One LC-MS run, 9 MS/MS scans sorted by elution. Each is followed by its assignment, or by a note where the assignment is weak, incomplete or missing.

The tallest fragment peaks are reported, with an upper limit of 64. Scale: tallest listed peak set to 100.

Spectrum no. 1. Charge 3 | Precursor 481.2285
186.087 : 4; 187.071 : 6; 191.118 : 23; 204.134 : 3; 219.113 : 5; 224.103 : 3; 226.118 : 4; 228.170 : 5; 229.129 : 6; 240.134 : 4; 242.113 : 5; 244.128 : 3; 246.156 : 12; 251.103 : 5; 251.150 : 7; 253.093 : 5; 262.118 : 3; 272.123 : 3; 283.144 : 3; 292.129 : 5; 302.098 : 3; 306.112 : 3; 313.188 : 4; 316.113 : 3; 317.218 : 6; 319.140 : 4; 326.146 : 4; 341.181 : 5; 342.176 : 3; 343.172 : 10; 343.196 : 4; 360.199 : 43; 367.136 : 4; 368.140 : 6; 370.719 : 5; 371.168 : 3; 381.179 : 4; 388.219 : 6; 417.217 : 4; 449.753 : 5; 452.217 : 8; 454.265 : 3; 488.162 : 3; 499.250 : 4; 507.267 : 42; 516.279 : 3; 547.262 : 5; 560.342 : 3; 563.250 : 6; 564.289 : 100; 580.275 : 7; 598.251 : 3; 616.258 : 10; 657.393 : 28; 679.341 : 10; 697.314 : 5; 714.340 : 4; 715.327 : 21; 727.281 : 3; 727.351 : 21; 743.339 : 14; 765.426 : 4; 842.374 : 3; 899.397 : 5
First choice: VKN(+0.98)AEGDYGFNAR, very strong
Formula: C62H92N18O22
Mass error: +0.2 ppm
Matched intensity: 55%
Protein match: Chaperonin GroEL (groEL, Q8KF02)
Peak labels:
- y5, 564.289
- y3, 360.199
- y4, 507.267
- b7, 715.327
- y6, 727.351
- y2, 246.156
- y3-NH3, 343.172
- int(N(+0.98)A), 187.071
- y2-NH3, 229.129
- b2, 228.170
- b7-H2O, 697.314
- y5-NH3, 547.262
- y8, 899.397
- int(GFN), 319.140
- b3, 343.196
- int(NA), 186.087
- int(N(+0.98)AE), 316.113
- y7, 842.374
- int(FN), 262.118
- int(EGD), 302.098
- int(KN(+0.98)), 244.128

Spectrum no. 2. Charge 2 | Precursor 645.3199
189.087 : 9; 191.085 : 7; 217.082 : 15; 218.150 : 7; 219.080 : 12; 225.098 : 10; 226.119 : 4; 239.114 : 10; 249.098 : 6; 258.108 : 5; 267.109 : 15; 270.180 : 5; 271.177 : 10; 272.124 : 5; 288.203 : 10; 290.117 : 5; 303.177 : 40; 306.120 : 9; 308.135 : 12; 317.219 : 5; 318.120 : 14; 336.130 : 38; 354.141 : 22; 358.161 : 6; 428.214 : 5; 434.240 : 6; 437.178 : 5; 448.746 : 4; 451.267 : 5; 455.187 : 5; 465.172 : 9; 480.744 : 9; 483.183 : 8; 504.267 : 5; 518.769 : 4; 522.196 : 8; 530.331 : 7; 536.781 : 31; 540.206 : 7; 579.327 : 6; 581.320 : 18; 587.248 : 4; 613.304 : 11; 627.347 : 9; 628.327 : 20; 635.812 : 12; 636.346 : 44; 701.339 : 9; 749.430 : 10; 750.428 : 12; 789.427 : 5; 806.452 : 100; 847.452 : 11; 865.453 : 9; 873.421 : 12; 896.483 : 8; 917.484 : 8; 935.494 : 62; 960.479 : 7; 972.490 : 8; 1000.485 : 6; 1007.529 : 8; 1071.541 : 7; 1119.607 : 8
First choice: ESHEGIGQYIR at M+1, very strong
Formula: C55H85N17O19
Matched intensity: 59%
Protein match: Aspartokinase/homoserine dehydrogenase (CT2030, Q8KAX1)
Peak labels:
- y7, 806.452
- y8, 935.494
- y5, 636.346
- b3-H2O, 336.130
- y9++, 536.781
- b3, 354.141
- int(HE), 267.109
- b2, 217.082
- y6 iso1, 750.428
- precursor-H2O++, 635.812
- y6, 749.430
- y2-NH3, 271.177
- int(SH), 225.098
- int(HE-CO), 239.114
- y2, 288.203
- a2, 189.087
- b4-H2O, 465.172
- b5-H2O, 522.196
- y8-H2O, 917.484
- b4, 483.183
- b5, 540.206
- int(HE-H2O), 249.098
- y3-NH3, 434.240
- y4, 579.327
- y3, 451.267
- y7-NH3, 789.427
- a4, 455.187

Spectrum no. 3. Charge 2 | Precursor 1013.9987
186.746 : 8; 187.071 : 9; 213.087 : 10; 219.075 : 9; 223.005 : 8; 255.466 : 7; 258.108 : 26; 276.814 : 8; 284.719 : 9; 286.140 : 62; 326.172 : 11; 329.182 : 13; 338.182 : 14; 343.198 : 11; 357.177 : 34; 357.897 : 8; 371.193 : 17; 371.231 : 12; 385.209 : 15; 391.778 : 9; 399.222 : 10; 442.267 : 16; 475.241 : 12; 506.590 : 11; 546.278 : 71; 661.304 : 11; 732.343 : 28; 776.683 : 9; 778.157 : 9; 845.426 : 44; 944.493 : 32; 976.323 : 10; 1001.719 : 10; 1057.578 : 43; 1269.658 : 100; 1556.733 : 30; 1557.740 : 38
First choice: VADALGDDPDIVIADAHYR at M+1, very strong
Formula: C88H136N24O31
Matched intensity: 79%
Protein match: Ferrous iron transport protein B (feoB-1, Q8KBP3)
Peak labels:
- y11, 1269.658
- y4, 546.278
- b3, 286.140
- y7, 845.426
- y9, 1057.578
- y14 iso1, 1557.740
- b4, 357.177
- y8, 944.493
- y14, 1556.733
- y6, 732.343
- int(ADA), 258.108
- int(ADAL), 371.193
- y2, 338.182
- a4, 329.182
- y3, 475.241
- y5, 661.304
- int(PDI), 326.172
- int(VIAD), 399.222
- int(DP), 213.087
- int(AD), 187.071

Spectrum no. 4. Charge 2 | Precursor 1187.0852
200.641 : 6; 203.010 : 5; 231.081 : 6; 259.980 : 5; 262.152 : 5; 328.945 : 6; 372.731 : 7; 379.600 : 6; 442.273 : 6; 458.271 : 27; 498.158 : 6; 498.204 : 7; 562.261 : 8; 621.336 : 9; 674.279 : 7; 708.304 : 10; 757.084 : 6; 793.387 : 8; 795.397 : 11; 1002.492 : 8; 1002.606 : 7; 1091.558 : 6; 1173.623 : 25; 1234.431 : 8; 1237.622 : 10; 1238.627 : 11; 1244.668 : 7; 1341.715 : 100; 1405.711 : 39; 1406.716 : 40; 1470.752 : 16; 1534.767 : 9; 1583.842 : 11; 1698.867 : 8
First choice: LYGYNNLEPAPVM(+15.99)VSSYPVSR at M+1, strong
Formula: C107H162N26O33S
Matched intensity: 73%
Protein match: Phenylalanine--tRNA ligase beta subunit (pheT, Q8KEF9)
Peak labels:
- y13-CH4SO, 1341.715
- y13 iso1, 1406.716
- y13, 1405.711
- y4, 458.271
- y11-CH4SO, 1173.623
- y14-CH4SO, 1470.752
- y7, 795.397
- y15-CH4SO, 1583.842
- y11 iso1, 1238.627
- y11, 1237.622
- b6-NH3, 708.304
- y14, 1534.767
- y5, 621.336
- y12-CH4SO, 1244.668
- y2, 262.152

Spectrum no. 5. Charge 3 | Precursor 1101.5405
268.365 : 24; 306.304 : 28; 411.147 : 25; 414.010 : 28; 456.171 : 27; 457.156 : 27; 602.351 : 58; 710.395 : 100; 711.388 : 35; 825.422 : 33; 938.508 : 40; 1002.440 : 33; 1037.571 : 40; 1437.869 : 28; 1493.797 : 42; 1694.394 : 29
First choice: QETDIQTAQNASTEYGATNIQVLDGIEHVR at M+1, weak
Peak labels:
- y6, 710.395
- y13, 1493.797
- y9, 1037.571
- y8, 938.508
- y7, 825.422
- b4-H2O, 456.171
- b4-NH3, 457.156

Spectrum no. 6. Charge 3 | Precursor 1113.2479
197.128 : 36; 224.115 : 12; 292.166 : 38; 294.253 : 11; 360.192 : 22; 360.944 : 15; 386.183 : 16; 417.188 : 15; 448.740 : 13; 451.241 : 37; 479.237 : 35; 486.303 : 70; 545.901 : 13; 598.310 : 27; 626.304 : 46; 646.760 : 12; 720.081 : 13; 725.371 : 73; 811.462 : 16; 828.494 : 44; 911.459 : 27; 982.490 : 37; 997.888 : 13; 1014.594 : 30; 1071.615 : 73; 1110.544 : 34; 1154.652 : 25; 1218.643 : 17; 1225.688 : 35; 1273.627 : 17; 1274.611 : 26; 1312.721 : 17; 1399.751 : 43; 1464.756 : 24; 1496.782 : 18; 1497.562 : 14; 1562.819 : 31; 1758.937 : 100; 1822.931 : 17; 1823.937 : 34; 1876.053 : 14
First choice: LNNHFVWAQYKIPVYSSAM(+15.99)GSVTLQPTLR at M+1, strong
Formula: C153H234N40O42S
Matched intensity: 82%
Protein match: Uncharacterized protein (CT1804, Q8KBI3)
Peak labels:
- y17-CH4SO, 1758.937
- b6, 725.371
- y10, 1071.615
- y4, 486.303
- b5, 626.304
- y7, 828.494
- y14-CH4SO, 1399.751
- int(YK), 292.166
- b8, 982.490
- a4, 451.241
- int(PV), 197.128
- y12-CH4SO, 1225.688
- b4, 479.237
- b9, 1110.544
- y17 iso1, 1823.937
- y15-CH4SO, 1562.819
- y9, 1014.594
- b7, 911.459
- a5, 598.310
- y11-CH4SO, 1154.652
- int(PVY), 360.192
- b12-H2O, 1496.782
- y11, 1218.643
- y13-CH4SO, 1312.721
- y17, 1822.931
- y7-NH3, 811.462
- int(WAQ), 386.183

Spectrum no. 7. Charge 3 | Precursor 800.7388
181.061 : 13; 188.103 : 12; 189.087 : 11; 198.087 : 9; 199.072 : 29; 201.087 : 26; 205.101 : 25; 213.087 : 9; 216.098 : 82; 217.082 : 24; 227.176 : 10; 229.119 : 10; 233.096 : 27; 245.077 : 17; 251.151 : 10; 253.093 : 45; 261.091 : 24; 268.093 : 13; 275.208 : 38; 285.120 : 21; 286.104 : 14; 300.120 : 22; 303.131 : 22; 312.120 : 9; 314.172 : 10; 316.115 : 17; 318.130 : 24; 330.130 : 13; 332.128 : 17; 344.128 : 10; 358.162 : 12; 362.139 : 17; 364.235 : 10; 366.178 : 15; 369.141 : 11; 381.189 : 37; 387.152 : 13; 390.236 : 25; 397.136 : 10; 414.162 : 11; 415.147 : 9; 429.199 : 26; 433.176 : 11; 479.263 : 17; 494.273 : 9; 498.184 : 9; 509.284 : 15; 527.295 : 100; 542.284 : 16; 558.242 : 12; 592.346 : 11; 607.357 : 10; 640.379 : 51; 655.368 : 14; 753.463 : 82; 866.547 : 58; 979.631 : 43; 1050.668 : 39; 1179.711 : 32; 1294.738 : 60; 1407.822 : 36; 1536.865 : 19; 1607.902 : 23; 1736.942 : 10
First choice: TNSETMEAELDEALILIHDKK, very strong
Formula: C102H170N26O38S
Mass error: +2.3 ppm
Matched intensity: 91%
Protein match: Chaperonin GroEL (groEL, Q8KF02)
Peak labels:
- y4, 527.295
- b2, 216.098
- y6, 753.463
- y11, 1294.738
- y7, 866.547
- y5, 640.379
- int(HD), 253.093
- y8, 979.631
- y9, 1050.668
- y2, 275.208
- int(HDK), 381.189
- y12, 1407.822
- y10, 1179.711
- b2-NH3, 199.072
- int(TM), 233.096
- int(EA), 201.087
- int(AELD), 429.199
- y3, 390.236
- int(TM-CO), 205.101
- int(ME), 261.091
- int(SE), 217.082
- int(SET), 318.130
- y14, 1607.902
- int(SET-H2O), 300.120
- b3, 303.131
- b3-H2O, 285.120
- y13, 1536.865
- int(DEA), 316.115
- int(DE), 245.077
- int(ETM), 362.139
- int(MEA), 332.128
- int(LIHD), 479.263
- int(IHD), 366.178
- y4-H2O, 509.284
- b3-NH3, 286.104
- int(EAE), 330.130
- a2, 188.103
- int(ELD), 358.162
- b4-H2O, 414.162
- int(TMEA), 433.176
- int(SE-CO), 189.087
- int(IH), 251.151
- int(ETM-H2O), 344.128
- int(LD), 229.119
- int(LIH), 364.235
- int(AEL), 314.172
- int(LI), 227.176
- y15, 1736.942
- int(IHDK), 494.273
- int(EAE-H2O), 312.120
- b4-NH3, 415.147
- b2-H2O, 198.087

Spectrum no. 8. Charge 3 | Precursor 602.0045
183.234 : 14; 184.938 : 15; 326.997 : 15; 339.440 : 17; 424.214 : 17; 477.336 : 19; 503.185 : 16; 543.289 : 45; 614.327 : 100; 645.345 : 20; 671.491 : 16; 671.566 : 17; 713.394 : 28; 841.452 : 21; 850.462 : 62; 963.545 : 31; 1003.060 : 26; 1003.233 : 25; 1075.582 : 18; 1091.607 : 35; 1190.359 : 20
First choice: KGAATNAVQIAELLVGNL plus a sodium ion in place of a proton (+21.982 Da), site not determined, weak
Peak labels:
- b7, 614.327
- y8, 850.462
- b6, 543.289
- y10, 1091.607
- y9, 963.545
- b8, 713.394
- b9, 841.452
- b13++, 645.345

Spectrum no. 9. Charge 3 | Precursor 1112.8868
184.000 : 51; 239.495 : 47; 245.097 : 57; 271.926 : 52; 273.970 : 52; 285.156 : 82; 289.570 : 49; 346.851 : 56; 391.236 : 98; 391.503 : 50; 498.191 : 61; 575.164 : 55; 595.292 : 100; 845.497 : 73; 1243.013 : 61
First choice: INGMDISFVTSAKTDEEAYELLSLLGM(+15.99)PFK at M+1, weak
Peak labels:
- y5, 595.292
- y3, 391.236
- b3, 285.156

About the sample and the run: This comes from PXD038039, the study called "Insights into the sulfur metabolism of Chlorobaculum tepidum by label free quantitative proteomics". Sample source (organism): Chlorobaculum tepidum TLS. Sample conditions: material: whole cell lysate; time: 40 hours post incubation. Protease for the digest: trypsin. Ion dissociation was performed by HCD.